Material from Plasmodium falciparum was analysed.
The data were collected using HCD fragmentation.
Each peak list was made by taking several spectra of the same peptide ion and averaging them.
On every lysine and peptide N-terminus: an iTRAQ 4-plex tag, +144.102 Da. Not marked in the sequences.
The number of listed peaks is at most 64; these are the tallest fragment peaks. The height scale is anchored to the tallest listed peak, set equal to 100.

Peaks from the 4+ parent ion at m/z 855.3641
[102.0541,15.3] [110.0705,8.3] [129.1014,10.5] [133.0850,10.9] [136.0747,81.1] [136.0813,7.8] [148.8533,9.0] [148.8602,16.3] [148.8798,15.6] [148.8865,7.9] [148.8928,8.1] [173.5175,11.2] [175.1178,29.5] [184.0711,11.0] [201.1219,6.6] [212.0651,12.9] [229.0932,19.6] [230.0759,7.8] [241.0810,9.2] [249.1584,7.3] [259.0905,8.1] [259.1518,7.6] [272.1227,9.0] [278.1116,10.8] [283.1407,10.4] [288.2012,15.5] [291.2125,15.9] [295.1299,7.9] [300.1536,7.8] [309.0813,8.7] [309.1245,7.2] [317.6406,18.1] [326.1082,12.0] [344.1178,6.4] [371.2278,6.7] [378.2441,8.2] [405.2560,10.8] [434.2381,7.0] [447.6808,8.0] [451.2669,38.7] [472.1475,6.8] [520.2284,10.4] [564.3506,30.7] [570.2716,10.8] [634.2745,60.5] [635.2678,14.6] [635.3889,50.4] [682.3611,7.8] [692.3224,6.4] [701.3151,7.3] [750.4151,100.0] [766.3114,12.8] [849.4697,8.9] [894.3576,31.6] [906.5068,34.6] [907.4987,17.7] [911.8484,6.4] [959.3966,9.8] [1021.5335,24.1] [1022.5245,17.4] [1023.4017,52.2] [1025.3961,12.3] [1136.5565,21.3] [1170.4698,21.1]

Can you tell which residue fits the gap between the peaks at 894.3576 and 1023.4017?
A gap of 129.0441 fits glutamate (E), residue mass 129.0426.

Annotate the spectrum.
m/z 175.1178: y1
m/z 288.2012: y2
m/z 451.2669: y3
m/z 564.3506: y4
m/z 635.3889: y5
m/z 750.4151: y6
m/z 906.5068: y8
m/z 1021.5335: y9
m/z 1136.5565: y10
m/z 259.1518: b1
m/z 520.2284: b3
m/z 634.2745: b4
m/z 894.3576: b6
m/z 1023.4017: b7
m/z 1170.4698: b8
m/z 434.2381: y3-NH3
m/z 570.2716: b4-CH4SO
m/z 701.3151: b5-CH4SO
m/z 959.3966: b7-CH4SO
m/z 229.0932: internal-NN
m/z 230.0759: internal-DN
m/z 241.0810: internal-EE-H2O
m/z 259.0905: internal-EE
m/z 272.1227: internal-DGV
m/z 278.1116: internal-YN
m/z 300.1536: internal-DAL
m/z 344.1178: internal-DNN
m/z 102.0541: imm. E
m/z 136.0747: imm. Y
m/z 635.2678: b4 M+1
m/z 907.4987: y8 M+1
m/z 1022.5245: y9 M+1

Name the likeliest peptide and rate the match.
  NM[Oxidation]NNMEEFYNNNYDNNTDDGVDALYLR (high)

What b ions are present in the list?
b1, b3, b4, b6, b7 and b8.

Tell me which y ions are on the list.
y1, y2, y3, y4, y5, y6, y8, y9 and y10.